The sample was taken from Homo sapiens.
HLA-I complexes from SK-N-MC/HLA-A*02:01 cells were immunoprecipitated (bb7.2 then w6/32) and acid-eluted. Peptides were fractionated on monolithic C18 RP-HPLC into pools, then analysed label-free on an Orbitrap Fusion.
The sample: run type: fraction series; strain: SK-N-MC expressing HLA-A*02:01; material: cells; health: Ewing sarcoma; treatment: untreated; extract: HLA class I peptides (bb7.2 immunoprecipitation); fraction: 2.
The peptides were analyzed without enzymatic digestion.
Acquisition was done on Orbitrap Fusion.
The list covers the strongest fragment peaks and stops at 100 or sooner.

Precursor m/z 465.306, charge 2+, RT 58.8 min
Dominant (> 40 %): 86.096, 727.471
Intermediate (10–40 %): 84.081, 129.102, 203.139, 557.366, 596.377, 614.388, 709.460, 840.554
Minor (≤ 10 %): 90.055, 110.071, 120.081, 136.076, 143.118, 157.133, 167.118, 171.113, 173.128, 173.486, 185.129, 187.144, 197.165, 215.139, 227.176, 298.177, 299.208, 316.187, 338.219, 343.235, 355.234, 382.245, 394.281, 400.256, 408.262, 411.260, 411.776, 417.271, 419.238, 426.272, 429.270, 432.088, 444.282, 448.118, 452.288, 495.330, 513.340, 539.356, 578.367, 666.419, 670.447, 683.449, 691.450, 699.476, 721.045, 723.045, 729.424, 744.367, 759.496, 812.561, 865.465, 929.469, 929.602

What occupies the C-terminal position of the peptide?
It is alanine (A).

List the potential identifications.
AVKTITILA (prob. 0.99)

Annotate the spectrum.
y(1) +A = 90.055 | y(2) +L = 203.139 | y(4) +TI = 417.271 | y(7) +KTI = 759.496 | b(2) +AV = 171.113 | b(3) +K = 299.208 | b(4) +T = 400.256 | b(5) +I = 513.340 | b(6) +T = 614.388 | b(7) +I = 727.471 | b(8) +L = 840.554 | y(2)-H2O = 185.129 | b(4)-H2O = 382.245 | b(5)-H2O = 495.330 | b(6)-H2O = 596.377 | b(7)-H2O = 709.460 | b(7)-H2O++ = 355.234 | b(8)-H2O++ = 411.776 | a(2) = 143.118 | a(7) = 699.476 | a(8) = 812.561 | parent = 929.602 | int(TI-CO) = 187.144 | int(TI) = 215.139 | int(IL) = 227.176 | int(TIT-H2O) = 298.177 | int(TIT) = 316.187 | int(KTI) = 343.235 | int(TITI) = 429.270 | int(KTIT) = 444.282 | Imm-K-NH3 = 84.081 | Imm-L/I = 86.096

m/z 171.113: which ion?
The annotation at m/z 171.113 is b(2), which stands for the first 2 residues (AV), charge 1+.

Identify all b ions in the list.
b2, b3, b4, b5, b6, b7 and b8.